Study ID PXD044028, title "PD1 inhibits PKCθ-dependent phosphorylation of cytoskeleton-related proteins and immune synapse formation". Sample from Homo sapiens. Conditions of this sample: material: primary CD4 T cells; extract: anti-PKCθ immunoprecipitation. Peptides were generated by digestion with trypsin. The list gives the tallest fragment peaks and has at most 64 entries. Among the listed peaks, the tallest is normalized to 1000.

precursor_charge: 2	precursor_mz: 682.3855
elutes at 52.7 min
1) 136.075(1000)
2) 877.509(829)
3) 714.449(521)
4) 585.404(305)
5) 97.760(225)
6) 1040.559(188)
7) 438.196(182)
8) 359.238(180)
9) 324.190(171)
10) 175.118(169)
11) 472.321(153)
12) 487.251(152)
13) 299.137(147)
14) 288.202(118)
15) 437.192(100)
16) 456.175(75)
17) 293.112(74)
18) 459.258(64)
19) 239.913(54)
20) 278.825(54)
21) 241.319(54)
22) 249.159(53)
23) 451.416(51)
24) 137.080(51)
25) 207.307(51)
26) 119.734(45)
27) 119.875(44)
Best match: [-17.0265]-QVLYYELLAIR (near certain)
Error: +1.3 ppm | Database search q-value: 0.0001 | Protein's organism: Homo sapiens | Precursor neutral mass: 1362.756 Da
Marked peaks:
- immonium Y, 136.075
- immonium Y isotope, 137.080
- y1+, 175.118
- y2+, 288.202
- int. YE, 293.112
- b3+, 324.190
- y3+, 359.238
- int. YYE, 456.175
- a4+, 459.258
- y4+, 472.321
- b4+, 487.251
- y5+, 585.404
- y6+, 714.449
- y7+, 877.509